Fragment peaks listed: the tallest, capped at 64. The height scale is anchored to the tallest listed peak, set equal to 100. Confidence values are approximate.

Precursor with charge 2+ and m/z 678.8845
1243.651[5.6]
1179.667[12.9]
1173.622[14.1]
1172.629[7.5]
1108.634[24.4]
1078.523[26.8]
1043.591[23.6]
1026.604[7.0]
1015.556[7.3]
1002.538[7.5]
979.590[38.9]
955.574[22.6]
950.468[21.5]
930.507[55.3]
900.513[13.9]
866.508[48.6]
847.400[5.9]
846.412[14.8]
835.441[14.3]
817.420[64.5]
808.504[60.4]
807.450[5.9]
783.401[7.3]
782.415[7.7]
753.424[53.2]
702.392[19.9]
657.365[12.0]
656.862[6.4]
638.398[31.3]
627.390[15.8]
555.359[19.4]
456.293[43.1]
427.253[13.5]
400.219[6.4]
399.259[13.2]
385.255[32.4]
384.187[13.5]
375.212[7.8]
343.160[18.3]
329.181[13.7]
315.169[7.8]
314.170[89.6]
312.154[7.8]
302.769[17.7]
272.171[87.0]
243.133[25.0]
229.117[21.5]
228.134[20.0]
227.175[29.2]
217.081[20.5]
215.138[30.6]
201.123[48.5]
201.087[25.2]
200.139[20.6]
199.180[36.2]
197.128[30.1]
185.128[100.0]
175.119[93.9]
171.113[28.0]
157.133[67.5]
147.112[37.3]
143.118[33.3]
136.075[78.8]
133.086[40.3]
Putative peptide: IAELLDM[Oxidation]VALPR
Reliability: very strong
Could also be: none found
Chemical formula: C60H105N15O18S; Error: +4.5 ppm; Share of listed intensity explained: 51%; Backbone bonds with an ion: 10 of 11; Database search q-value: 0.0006; Stretches of unproven order: I1-A2
Peaks accounted for:
b2	185.13
y1	175.12
b3	314.17
y2	272.17
a2	157.13
y7	817.42
y8	930.51
y7-CH4SO	753.42
y8-CH4SO	866.51
y4	456.29
y9-CH4SO	979.59
y3	385.26
y6-CH4SO	638.40
y10-CH4SO	1108.63
y9	1043.59
y6	702.39
y5	555.36
b4	427.25
a4	399.26
y11-CH4SO	1179.67
y10	1172.63

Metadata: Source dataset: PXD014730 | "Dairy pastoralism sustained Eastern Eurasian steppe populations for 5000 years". Experimental condition: organism: Homo sapiens (ancient); material: dental calculus; extract: demineralized, SP3 protein extraction. enzyme=trypsin. Instrument used: Q Exactive.